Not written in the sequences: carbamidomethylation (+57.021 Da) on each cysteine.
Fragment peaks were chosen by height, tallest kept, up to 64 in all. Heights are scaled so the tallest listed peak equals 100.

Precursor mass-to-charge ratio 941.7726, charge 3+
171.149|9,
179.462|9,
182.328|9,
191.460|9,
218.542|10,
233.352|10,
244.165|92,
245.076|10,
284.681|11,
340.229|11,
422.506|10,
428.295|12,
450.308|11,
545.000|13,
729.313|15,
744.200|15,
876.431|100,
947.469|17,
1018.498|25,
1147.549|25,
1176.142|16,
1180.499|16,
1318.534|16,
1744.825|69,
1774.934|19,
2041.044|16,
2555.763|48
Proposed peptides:
1. VVDESFVDTSPTGPSSAEAASSSEELPK [about even, 60%]
2. none of these [about even, 40%]
Neutral mass: 2822.296 Da
Marked peaks: a2 at 171.149; y2 at 244.165; internal-DE at 245.076; y8 at 876.431; y9 at 947.469; y10 at 1018.498; y11 at 1147.549; y18 at 1744.825

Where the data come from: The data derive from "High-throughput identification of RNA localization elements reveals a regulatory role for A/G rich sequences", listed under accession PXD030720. Material from Mus musculus was analysed. Conditions of this sample: material: RNA pull-down eluate from differentiated neuronal cell lysate; extract: desthiobiotinylated RNA affinity purification. Enzyme: trypsin. Tandem mass spectra were obtained on Q Exactive HF. Multiply charged fragments may be listed at their singly charged m/z, since the data were charge-deconvoluted.